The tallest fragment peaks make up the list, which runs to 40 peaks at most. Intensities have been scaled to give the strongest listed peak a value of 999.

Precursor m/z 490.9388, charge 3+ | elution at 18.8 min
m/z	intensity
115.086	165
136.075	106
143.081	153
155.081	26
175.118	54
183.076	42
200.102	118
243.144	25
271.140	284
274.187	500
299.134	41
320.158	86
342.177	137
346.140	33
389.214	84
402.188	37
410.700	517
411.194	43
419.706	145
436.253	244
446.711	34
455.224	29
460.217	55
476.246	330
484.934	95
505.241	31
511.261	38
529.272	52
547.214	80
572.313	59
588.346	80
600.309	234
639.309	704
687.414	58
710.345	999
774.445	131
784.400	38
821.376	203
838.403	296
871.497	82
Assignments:
588.346 y5
687.414 y6 +V
774.445 y7 +S
871.497 y8 +P
436.253 y8^2+
529.272 b5
600.309 b6 +A
784.400 b8 +PS
511.261 b5-H2O
572.313 a6
484.934 precursor-H2O^3+
Peptide matches:
1) SRTPSAPSVSRPTK - high, 90%
Modified residues: none; Monoisotopic mass: 1469.7950 Da; Error: -0.3 ppm; Share of listed intensity explained: 17%; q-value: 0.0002; Residues the ladder does not order: S1-S5, S10-K14

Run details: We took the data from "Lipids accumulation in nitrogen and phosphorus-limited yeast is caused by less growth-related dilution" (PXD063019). Organisms in this study: Yarrowia lipolytica and Rhodotorula toruloides. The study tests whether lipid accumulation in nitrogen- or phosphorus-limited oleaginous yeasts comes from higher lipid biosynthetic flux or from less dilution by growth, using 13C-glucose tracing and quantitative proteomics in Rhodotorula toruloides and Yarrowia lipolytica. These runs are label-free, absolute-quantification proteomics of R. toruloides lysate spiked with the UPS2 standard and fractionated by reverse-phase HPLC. The peptides result from digestion with trypsin. Acquired with HCD fragmentation.